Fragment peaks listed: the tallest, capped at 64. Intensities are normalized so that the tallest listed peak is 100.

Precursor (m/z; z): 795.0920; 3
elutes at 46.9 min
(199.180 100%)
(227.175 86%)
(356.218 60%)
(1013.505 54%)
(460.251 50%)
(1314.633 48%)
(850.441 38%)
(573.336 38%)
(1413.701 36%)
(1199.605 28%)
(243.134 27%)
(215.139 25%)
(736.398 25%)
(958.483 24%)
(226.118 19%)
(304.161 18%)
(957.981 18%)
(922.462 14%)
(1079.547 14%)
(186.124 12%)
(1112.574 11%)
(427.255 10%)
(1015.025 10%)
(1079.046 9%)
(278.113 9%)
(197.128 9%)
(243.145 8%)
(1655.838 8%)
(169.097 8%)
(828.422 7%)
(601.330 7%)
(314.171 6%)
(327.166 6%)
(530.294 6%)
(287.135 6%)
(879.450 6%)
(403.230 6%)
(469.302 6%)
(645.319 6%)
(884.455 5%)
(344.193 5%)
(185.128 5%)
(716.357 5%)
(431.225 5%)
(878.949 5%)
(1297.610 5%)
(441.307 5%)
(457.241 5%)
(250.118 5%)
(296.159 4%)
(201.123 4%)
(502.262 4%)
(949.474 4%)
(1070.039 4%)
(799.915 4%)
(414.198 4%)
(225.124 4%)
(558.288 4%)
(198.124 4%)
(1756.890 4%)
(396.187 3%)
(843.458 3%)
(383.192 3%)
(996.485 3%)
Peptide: LLEIASTGK[+57.0215]VDSVYNYLGVRE [90%]
PTMs: carbamidomethylation on K9 | Monoisotopic mass: 2382.2431 Da | Matched intensity: 88% | Bonds covered: 18 of 20 | Source protein: Pyruvate flavodoxin/ferredoxin oxidoreductase domain protein (Cthe_2392, A3DI15) | Protein positions: 374-394 | Taxon: Acetivibrio thermocellus | Measured neutral mass: 2382.254 Da | Stretches of unproven order: R20-E21
Peak annotations: 185.128: internal-IA, 199.180: a2, 215.139: internal-LE-CO, 225.124: internal-LE-H2O, 227.175: b2, 243.134: internal-LE, 243.145: internal-GK[+57.0215], 250.118: internal-YN-CO, 278.113: internal-YN, 287.135: y2-NH3, 296.159: internal-EIA-H2O, 304.161: y2, 314.171: internal-EIA, 344.193: internal-TGK[+57.0215], 356.218: b3, 403.230: y3, 427.255: internal-LEIA, 431.225: internal-STGK[+57.0215], 441.307: a4, 457.241: internal-GK[+57.0215]VD, 460.251: y4, 469.302: b4, 573.336: y5, 736.398: y6, 799.915: y13^2+, 828.422: y14^2+, 850.441: y7, 878.949: y15^2+, 879.450: y15^2+ 13C, 922.462: y16^2+, 949.474: y17-NH3^2+, 957.981: y17^2+, 958.483: y17^2+ 13C, 996.485: y8-NH3, 1013.505: y8, 1070.039: y19-H2O^2+, 1079.046: y19^2+, 1079.547: y19^2+ 13C, 1112.574: y9, 1199.605: y10, 1297.610: y11-NH3, 1314.633: y11, 1413.701: y12, 1655.838: y14, 1756.890: y15

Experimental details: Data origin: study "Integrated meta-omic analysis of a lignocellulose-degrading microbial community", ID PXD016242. Sample conditions: organism: SEM1b microbial consortium (Ruminiclostridium thermocellum, Coprothermobacter proteolyticus, Methanothermobacter thermautotrophicus and others); material: cells from culture; medium: spruce cellulose medium; time: 23 h. Protein digestion was performed with trypsin. The fragmentation method was HCD, and the measurements were made on Q Exactive.